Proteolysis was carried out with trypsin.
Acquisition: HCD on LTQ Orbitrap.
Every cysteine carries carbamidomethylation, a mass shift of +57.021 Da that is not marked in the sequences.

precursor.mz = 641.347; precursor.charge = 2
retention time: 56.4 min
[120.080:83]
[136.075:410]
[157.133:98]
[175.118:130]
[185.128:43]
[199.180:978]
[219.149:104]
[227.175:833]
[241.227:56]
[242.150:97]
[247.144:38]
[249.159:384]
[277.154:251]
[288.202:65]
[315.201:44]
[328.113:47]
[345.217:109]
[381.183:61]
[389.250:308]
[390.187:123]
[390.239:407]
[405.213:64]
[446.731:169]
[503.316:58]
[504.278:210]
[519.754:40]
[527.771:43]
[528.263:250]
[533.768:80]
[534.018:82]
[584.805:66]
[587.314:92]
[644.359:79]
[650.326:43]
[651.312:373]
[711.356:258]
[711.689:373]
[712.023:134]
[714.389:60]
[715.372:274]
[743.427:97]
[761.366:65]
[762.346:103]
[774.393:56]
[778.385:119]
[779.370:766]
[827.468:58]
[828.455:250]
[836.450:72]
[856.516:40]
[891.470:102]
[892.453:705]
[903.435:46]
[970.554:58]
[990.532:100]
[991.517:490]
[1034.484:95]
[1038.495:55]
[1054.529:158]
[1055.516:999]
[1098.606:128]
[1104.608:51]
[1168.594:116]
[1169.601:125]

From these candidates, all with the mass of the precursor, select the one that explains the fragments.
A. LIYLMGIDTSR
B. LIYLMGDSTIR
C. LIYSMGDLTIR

Choose B, LIYLMGDSTIR. Ion types: b and y; matched: 12 for A, 14 for B and 11 for C.

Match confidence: highly likely
Marked peaks:
136.08	imm Y
175.12	y(1)
199.18	a(2)
227.18	b(2)
249.16	internal-IY-CO
277.15	internal-IY
288.20	y(2)
381.18	y(7)-H2O^2+
389.25	y(3)
390.19	y(7)^2+
390.24	b(3)
446.73	y(8)^2+
503.32	b(4)
519.75	y(9)-NH3^2+
528.26	y(9)^2+
584.81	y(10)^2+
761.37	y(7)-H2O
762.35	y(7)-NH3
779.37	y(7)
892.45	y(8)
1038.50	y(9)-NH3
1055.52	y(9)
1168.59	y(10)
1169.60	y(10) isotope